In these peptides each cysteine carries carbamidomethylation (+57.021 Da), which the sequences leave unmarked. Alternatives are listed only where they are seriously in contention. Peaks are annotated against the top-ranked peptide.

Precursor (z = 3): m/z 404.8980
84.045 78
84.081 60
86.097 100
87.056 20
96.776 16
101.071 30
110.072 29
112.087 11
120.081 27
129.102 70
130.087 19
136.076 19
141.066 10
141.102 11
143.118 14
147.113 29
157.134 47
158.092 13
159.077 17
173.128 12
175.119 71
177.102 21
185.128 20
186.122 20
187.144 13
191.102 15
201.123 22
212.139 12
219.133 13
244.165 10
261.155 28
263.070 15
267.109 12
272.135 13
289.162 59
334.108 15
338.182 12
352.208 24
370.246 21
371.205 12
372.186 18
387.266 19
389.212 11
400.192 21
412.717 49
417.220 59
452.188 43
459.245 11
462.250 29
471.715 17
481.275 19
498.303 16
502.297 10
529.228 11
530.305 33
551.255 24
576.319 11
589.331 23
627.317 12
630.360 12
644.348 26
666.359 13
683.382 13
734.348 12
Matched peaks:
175.119: y1 +R
289.162: y2 +N
417.220: y3 +Q
530.305: y4 +L
644.348: y5 +N
370.246: b3 +KLQ
498.303: b4 +Q
683.382: b6 +AN
158.092: y1-17
272.135: y2-17
400.192: y3-17
627.317: y5-17
481.275: b4-17
666.359: b6-17
84.045: Q-17 immonium
84.081: K-17 immonium
86.097: L/I immonium
87.056: N immonium
101.071: Q immonium
112.087: R-17 immonium
Best candidate: KLQQANLQNR
Est. probability: 0.99
PTMs: none
Chemical formula: C50H89N19O16
Theoretical neutral mass: 1211.6735 Da
Error: -1.1 ppm
Explained intensity: 44%
Bonds covered: 7 of 9
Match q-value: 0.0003

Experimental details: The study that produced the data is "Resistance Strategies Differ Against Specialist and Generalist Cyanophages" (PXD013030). Sample conditions: organism: Synechococcus; treatment: cyanophage infection. Proteins were digested with trypsin. Setup: Q Exactive, HCD.